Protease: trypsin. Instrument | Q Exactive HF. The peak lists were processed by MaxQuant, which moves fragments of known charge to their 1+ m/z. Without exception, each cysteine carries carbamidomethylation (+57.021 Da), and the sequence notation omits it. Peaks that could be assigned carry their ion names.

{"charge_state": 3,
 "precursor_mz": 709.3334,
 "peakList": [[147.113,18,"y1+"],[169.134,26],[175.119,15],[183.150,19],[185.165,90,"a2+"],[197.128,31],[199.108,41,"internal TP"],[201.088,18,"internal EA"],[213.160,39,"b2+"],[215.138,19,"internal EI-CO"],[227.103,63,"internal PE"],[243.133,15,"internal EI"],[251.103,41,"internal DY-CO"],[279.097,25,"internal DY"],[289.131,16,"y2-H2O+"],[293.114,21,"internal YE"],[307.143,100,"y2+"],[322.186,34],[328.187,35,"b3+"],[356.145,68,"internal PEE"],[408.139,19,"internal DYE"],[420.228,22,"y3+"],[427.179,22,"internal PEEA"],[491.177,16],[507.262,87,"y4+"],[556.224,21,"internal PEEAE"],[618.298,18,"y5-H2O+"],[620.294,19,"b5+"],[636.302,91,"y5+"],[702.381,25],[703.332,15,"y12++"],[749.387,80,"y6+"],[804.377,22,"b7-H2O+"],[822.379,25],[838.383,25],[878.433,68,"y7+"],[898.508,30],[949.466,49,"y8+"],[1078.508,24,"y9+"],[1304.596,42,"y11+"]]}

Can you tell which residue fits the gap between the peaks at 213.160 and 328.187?
The two peaks differ by 115.027; this matches aspartate (D), residue mass 115.027.

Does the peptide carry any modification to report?
No modifications to list.

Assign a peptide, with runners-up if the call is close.
LVDYETTPEEAEIESLCK (prob. 99%)

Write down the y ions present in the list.
y1, y2, y3, y4, y5, y6, y7, y8, y9, y11 and y12.

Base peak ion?
The peak at m/z 307.143 is assigned to y2+, which represents the last 2 residues (CK), charge 1+.